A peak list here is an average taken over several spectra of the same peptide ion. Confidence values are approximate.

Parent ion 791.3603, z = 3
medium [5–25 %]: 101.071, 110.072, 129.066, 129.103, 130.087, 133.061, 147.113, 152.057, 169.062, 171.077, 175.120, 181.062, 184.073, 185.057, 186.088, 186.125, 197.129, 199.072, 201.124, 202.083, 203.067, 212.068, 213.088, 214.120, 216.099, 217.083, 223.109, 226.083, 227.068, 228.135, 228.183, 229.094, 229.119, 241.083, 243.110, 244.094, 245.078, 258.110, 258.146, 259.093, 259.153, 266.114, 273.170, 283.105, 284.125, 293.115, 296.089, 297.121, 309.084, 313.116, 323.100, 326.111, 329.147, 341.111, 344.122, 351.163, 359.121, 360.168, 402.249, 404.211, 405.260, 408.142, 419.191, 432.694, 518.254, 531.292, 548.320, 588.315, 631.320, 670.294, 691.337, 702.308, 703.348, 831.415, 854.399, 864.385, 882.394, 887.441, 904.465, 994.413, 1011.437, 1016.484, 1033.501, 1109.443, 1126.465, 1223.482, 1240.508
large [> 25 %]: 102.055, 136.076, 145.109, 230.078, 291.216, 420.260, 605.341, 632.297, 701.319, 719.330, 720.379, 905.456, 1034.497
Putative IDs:
  (itraq4)-QMNNSYEDNVEGQNGQEK(itraq4)	confident, 99%
Modifications: an iTRAQ 4-plex tag on the N-terminus and an iTRAQ 4-plex tag on K18
Formula: C90[13C]6H150N28[15N]2O38S
Theoretical neutral mass: 2371.0590 Da
Share of listed intensity explained: 65%
Backbone bonds with an ion: 15 of 17
Peak assignments:
101.071	imm(Q)
102.055	imm(E)
136.076	imm(Y)
145.109	intact tag
184.073	internal-NS-H2O
186.088	internal-GQ
186.125	internal-NV-CO
201.124	internal-VE-CO
202.083	internal-NS
214.120	internal-NV
217.083	internal-ED-CO
227.068	internal-ED-H2O
229.094	internal-NN
229.119	internal-VE
230.078	internal-DN
243.110	internal-QN
245.078	internal-ED
258.110	internal-QE
273.170	b1
291.216	y1
293.115	internal-YE
329.147	internal-DNV
341.111	internal-EDN-H2O
359.121	internal-EDN
402.249	y2-H2O
404.211	b2
408.142	internal-YED
420.260	y2
518.254	b3
531.292	y3-NH3
548.320	y3
588.315	y4-NH3
605.341	y4
632.297	b4
691.337	a5
701.319	b5-H2O
702.308	b5-NH3
719.330	b5
854.399	a6
864.385	b6-H2O
882.394	b6
887.441	y7-NH3
904.465	y7
994.413	b7-NH3
1011.437	b7
1016.484	y8-NH3
1033.501	y8
1109.443	b8-NH3
1126.465	b8
1223.482	b9-NH3
1240.508	b9

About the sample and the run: The sample originates from Plasmodium falciparum. Fragmented by HCD.